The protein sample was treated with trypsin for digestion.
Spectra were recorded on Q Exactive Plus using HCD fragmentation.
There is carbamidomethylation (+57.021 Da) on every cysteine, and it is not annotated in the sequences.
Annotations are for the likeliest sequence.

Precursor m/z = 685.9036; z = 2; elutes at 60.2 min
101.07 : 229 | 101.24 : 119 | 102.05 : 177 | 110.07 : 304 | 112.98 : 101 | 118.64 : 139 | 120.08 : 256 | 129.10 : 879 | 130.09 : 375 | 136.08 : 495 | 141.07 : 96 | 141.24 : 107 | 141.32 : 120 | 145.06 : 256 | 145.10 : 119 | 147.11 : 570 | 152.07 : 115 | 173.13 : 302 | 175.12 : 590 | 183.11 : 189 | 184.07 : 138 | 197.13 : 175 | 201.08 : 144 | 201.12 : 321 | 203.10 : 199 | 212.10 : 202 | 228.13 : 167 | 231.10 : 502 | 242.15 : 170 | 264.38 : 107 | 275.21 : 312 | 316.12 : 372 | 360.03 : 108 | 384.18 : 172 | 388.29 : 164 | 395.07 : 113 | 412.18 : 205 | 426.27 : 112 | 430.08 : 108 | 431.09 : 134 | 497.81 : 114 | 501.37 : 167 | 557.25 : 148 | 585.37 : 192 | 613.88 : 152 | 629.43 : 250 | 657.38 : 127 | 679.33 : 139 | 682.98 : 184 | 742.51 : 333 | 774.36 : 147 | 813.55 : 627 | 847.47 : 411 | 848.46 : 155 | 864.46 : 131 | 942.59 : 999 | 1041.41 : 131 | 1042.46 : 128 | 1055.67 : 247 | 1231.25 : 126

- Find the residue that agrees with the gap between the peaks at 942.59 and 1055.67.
  A difference of 113.08 is observed; it matches leucine or isoleucine (L/I), residue mass 113.08.

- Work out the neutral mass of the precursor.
  Applying (m/z − 1.00728) × 2 yields 1369.793 Da.

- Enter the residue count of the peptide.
  A total of 13 residues.

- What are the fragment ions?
  147.11  y1
275.21  y2
388.29  y3
501.37  y4
629.43  y5
742.51  y6
813.55  y7
942.59  y8
1055.67  y9
585.37  y10²⁺
613.88  y11²⁺
657.38  y12²⁺
145.06  b2
316.12  b4
129.10  y1-H2O
130.09  y1-NH3
184.07  b3-H2O
412.18  b5-NH3
426.27  int AIQI
101.07  imm(Q)
102.05  imm(E)

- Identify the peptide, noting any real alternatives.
  GSGNLEAIQIIKK
Estimated confidence: 99%
Other possibilities: none